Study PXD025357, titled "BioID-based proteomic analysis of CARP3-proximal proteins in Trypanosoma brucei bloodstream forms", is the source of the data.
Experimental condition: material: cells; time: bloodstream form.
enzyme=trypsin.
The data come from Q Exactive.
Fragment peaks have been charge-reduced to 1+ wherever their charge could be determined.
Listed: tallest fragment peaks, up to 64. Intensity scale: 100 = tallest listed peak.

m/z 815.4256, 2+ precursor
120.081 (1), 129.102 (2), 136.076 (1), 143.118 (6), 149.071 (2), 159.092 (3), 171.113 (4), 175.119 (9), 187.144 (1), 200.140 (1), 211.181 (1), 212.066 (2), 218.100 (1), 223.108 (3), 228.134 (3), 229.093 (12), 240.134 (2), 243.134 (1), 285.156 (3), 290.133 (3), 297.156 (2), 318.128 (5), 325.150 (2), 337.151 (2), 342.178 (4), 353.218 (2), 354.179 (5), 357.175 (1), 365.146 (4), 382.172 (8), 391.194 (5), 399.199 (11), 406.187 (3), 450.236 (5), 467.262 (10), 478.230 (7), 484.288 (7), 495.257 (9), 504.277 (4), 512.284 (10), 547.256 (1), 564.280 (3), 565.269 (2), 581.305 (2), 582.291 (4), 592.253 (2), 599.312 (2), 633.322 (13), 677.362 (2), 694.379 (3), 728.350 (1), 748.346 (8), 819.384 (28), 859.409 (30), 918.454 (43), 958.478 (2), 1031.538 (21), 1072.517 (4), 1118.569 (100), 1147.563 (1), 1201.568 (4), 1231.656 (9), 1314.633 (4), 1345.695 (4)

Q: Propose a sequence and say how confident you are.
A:
1. GLNNISIVADEISER, very strong

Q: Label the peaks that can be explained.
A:
- 143.12: a2
- 171.11: b2
- 175.12: y1
- 200.14: internal-LN-CO
- 228.13: internal-LN
- 229.09: internal-NN
- 243.13: internal-EI
- 285.16: b3
- 342.18: internal-LNN
- 382.17: b4-NH3
- 391.19: y3
- 399.20: b4
- 484.29: a5
- 495.26: b5-NH3
- 504.28: y4
- 512.28: b5
- 581.31: b6-H2O
- 582.29: b6-NH3
- 599.31: b6
- 633.32: y5
- 748.35: y6
- 819.38: y7
- 918.45: y8
- 1031.54: y9
- 1118.57: y10
- 1231.66: y11
- 1345.70: y12

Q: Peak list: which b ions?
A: b2, b3, b4, b5 and b6.

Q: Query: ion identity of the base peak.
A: m/z: 1118.569 | Ion: y10 | Description: the last 10 residues (SIVADEISER), charge 1+

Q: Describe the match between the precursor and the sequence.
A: By calculation the m/z is 815.4258, which means an error of -0.2 ppm.

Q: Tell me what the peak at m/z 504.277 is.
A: m/z 504.277 is labelled y4, which refers to the last 4 residues (ISER), charge 1+.